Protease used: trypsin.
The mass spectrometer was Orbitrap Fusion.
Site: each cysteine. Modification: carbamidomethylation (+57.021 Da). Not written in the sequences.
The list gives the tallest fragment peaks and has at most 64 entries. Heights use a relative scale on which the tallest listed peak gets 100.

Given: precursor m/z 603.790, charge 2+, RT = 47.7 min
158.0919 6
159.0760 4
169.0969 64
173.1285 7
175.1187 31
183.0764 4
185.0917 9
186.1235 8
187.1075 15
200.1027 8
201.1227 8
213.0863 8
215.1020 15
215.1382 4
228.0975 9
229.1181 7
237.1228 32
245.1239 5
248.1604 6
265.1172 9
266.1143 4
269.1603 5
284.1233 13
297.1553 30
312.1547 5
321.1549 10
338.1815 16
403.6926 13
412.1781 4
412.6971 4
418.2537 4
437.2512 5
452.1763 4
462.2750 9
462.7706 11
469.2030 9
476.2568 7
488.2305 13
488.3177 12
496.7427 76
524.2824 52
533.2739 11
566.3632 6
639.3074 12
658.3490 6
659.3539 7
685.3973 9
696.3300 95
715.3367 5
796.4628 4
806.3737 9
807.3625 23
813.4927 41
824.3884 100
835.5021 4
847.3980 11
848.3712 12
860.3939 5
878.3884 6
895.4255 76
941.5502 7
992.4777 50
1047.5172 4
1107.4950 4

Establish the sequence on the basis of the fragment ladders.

The neutral mass of the precursor (m/z 603.790, 2+) is 1205.565 Da.

The y-ion series, read from the C-terminus, with a start of 19.018 (water plus a proton):
y1 175.1187: +156.1009 = R
y2 338.1815: +163.0628 = Y
y3 437.2512: +99.0697 = V
y4 524.2824: +87.0312 = S
y5 639.3074: +115.0250 = D
y6 696.3300: +57.0226 = G
y7 824.3884: +128.0584 = Q
y8 895.4255: +71.0371 = A
y9 992.4777: +97.0522 = P
y10 1107.4950: +115.0173 = D
The gap from the last y ion to the whole peptide (MH+) is 99.08, which corresponds to V

Series: b; read from: N-terminus; start: a proton (1.007):
b2 215.1020: +214.0947 = a gap (could be D + V, in either order)
b3 312.1547: +97.0527 = P

So the match is VDPAQGDSVYR, and its mass works out to 1205.568 Da.

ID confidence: secure
What each peak is: 158.0919 y1-NH3; 169.0969 internal PA; 175.1187 y1; 185.0917 internal DP-CO; 187.1075 a2; 200.1027 internal AQ; 213.0863 internal DP; 215.1020 b2; 284.1233 internal DPA; 297.1553 internal PAQ; 312.1547 b3; 321.1549 y2-NH3; 338.1815 y2; 403.6926 y7-H2O^2; 412.6971 y7^2; 437.2512 y3; 469.2030 internal PAQGD; 488.2305 y9-NH3^2; 496.7427 y9^2; 524.2824 y4; 639.3074 y5; 696.3300 y6; 806.3737 y7-H2O; 807.3625 y7-NH3; 824.3884 y7; 895.4255 y8; 992.4777 y9; 1107.4950 y10